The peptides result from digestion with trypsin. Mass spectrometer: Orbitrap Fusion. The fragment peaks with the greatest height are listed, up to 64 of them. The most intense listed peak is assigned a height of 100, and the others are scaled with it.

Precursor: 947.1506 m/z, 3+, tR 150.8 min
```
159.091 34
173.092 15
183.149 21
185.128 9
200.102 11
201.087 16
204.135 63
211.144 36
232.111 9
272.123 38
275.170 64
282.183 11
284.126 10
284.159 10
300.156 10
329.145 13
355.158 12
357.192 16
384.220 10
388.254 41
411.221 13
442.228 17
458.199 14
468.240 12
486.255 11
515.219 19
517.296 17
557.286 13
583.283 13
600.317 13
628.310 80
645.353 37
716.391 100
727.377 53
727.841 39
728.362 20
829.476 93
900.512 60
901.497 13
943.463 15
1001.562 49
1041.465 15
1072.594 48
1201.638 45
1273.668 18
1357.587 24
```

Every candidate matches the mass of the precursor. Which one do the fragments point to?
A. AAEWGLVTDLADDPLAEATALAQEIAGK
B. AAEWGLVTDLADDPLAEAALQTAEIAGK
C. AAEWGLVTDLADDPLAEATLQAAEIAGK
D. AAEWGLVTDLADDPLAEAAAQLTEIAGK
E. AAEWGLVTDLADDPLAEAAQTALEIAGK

A (AAEWGLVTDLADDPLAEATALAQEIAGK).

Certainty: high
Explained peaks:
204.135  y(2)
275.170  y(3)
388.254  y(4)
517.296  y(5)
645.353  y(6)
716.391  y(7)
829.476  y(8)
900.512  y(9)
1001.562  y(10)
1072.594  y(11)
1201.638  y(12)
272.123  b(3)
458.199  b(4)
515.219  b(5)
628.310  b(6)
727.377  b(7)
943.463  b(9)
600.317  a(6)
173.092  int(AT)
183.149  int(PL-CO)
185.128  int(LA)
200.102  int(AQ)
201.087  int(AE)
211.144  int(PL)
282.183  int(PLA)
300.156  int(DLA)
329.145  int(AQE)
357.192  int(WGL)
384.220  int(ALAQ)
411.221  int(PLAE)
442.228  int(LAQE)
159.091  imm. W